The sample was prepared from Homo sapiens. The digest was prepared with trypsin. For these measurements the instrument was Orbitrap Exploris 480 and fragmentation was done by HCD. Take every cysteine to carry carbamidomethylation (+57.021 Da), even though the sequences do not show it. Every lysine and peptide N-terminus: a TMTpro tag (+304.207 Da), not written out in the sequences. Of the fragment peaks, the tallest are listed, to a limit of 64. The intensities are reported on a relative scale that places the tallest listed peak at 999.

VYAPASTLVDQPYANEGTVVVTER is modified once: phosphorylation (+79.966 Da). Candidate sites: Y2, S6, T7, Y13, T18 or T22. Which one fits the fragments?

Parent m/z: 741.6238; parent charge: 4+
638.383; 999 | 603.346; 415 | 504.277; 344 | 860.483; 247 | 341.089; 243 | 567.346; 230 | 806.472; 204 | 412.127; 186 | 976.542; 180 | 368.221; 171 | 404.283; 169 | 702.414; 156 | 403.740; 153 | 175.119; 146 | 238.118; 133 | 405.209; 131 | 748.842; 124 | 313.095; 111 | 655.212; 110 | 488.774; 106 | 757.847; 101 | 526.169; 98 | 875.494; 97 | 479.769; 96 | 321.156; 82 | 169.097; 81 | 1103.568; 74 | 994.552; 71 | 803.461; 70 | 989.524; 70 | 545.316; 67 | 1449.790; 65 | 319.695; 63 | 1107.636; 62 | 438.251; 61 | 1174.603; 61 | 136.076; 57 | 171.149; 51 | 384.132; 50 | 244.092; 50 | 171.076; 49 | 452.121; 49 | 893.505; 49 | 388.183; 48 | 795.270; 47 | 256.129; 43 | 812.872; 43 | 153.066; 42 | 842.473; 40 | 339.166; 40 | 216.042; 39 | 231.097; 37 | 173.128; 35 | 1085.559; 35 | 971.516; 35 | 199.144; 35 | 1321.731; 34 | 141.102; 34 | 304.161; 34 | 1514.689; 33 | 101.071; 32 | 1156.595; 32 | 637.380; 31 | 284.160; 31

The assignment to Y13 agrees with y7 at 803.461, y8 at 860.483 and y10 at 1103.568, while the assignment to T18 does not. The ions y13++ at 757.847, b7 at 994.552 and b11 at 1449.790 fit Y13 and not T7. The evidence from y13++ at 757.847, b7 at 994.552 and b11 at 1449.790 fits Y13 and not S6. site: Y13 | peptide: VYAPASTLVDQPY[Phospho]ANEGTVVVTER.

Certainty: high
Ion assignments: immonium Q at 101.071 | immonium Y at 136.076 | int(AP-CO) at 141.102 | int(AP) at 169.097 | int(VV-CO) at 171.149 | y1 at 175.119 | int(VV) at 199.144 | immonium Y(ph) at 216.042 | int(TE) at 231.097 | int(PAS-H2O) at 238.118 | int(DQ) at 244.092 | int(PAS) at 256.129 | y2 at 304.161 | int(PY[Phospho]-CO) at 313.095 | int(PY[Phospho]) at 341.089 | y3-NH3 at 388.183 | b1 at 404.283 | y3 at 405.209 | int(PY[Phospho]A) at 412.127 | y4 at 504.277 | int(PY[Phospho]AN) at 526.169 | b2 at 567.346 | y5 at 603.346 | b3 at 638.383 | int(PY[Phospho]ANE) at 655.212 | y6 at 702.414 | y13-H2O++ at 748.842 | y13++ at 757.847 | y7 at 803.461 | b5 at 806.472 | y14-H2O++ at 812.872 | y8-H2O at 842.473 | y8 at 860.483 | b6-H2O at 875.494 | b6 at 893.505 | y9-H2O at 971.516 | b7-H2O at 976.542 | y9 at 989.524 | b7 at 994.552 | y10-H2O at 1085.559 | y10 at 1103.568 | b8 at 1107.636 | y11-H2O at 1156.595 | y11 at 1174.603 | b10 at 1321.731 | b11 at 1449.790 | y13 at 1514.689